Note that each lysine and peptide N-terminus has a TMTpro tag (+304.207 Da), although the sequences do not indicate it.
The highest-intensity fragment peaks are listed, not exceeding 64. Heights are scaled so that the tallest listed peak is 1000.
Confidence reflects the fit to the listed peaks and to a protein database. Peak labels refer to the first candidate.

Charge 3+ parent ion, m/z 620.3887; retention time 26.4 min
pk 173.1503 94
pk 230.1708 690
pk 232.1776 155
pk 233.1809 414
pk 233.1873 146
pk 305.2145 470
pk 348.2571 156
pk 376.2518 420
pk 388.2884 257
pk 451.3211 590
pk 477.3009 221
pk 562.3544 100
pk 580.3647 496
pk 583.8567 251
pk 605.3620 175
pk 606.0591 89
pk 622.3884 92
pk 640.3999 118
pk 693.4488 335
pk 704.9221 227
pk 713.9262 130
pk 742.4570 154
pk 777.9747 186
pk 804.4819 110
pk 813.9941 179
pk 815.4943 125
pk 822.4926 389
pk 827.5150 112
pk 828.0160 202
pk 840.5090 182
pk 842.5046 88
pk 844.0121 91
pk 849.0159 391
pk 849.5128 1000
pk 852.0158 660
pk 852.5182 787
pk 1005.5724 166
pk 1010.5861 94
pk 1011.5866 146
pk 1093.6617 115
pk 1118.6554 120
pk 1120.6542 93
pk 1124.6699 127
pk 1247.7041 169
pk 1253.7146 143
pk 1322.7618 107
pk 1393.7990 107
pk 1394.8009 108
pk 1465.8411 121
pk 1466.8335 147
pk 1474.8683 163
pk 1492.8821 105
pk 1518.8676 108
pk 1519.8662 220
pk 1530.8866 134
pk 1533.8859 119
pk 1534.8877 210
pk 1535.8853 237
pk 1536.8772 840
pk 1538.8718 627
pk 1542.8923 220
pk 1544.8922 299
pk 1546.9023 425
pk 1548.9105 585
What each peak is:
mz,ion
451.3211,y1
580.3647,y2
693.4488,y3
822.4926,y4
742.4570,y7++
376.2518,b1
477.3009,b2
605.3620,b3
583.8567,b5++
640.3999,b6++
704.9221,b7++
562.3544,y2-H2O
804.4819,y4-H2O
348.2571,a1
305.2145,cleaved tag
Possible sequences:
1) ATQKEIEK (99%)
Chemical formula: C64[13C]21H146N14[15N]6O24
Calculated mass: 1858.1345 Da
Error: +5.2 ppm
Matched intensity: 26%
Protein match: Dystrophin (Dmd, P11531)
Protein positions: 1618-1625
Taxon: Mus musculus
Order not shown by the fragments: none

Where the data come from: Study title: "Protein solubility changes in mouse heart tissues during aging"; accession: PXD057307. The sample derives from Mus musculus. Recorded for this sample: material: heart tissue; fraction: 40. The protease here was trypsin. Acquisition details: instrument Q Exactive HF, fragmentation HCD.